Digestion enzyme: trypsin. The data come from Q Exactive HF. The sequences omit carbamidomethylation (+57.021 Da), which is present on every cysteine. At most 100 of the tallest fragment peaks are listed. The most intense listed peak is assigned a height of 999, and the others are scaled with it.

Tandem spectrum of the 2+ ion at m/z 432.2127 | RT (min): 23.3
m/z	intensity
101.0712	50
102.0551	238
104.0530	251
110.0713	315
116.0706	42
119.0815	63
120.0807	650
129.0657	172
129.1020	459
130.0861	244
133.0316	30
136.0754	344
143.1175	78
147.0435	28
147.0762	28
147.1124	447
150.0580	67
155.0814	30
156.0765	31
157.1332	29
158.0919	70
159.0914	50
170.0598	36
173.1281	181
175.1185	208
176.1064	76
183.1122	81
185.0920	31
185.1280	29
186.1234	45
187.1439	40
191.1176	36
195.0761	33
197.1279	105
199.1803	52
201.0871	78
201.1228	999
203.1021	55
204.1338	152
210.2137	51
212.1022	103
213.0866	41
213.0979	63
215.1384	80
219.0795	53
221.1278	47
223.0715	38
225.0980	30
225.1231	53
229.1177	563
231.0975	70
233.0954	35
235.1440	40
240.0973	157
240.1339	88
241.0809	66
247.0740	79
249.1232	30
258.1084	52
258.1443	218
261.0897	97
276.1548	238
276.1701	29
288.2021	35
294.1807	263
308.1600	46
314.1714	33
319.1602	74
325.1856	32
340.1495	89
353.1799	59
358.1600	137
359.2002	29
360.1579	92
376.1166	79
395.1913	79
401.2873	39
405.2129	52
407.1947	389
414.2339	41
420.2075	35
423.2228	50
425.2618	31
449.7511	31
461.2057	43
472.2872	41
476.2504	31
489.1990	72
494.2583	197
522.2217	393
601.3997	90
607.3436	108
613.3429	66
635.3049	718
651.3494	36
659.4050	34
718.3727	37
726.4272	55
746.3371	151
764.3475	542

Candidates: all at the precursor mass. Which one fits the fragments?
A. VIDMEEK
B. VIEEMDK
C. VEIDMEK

Answer: C
b and y ions matched to peaks: 3 for A, 3 for B and 7 for C.

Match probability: 99%
Matched peaks: 102.0551 is imm. E, 104.0530 is imm. M, 129.1020 is y1-H2O, 130.0861 is y1-NH3, 147.1124 is y1, 201.1228 is a2, 219.0795 is internal DM-CO, 229.1177 is b2, 233.0954 is internal ME-CO, 247.0740 is internal DM, 258.1443 is y2-H2O, 261.0897 is internal ME, 276.1548 is y2, 340.1495 is internal EID-H2O, 358.1600 is internal EID, 360.1579 is internal IDM, 376.1166 is internal DME, 407.1947 is y3, 489.1990 is internal EIDM, 522.2217 is y4, 635.3049 is y5, 746.3371 is y6-H2O, 764.3475 is y6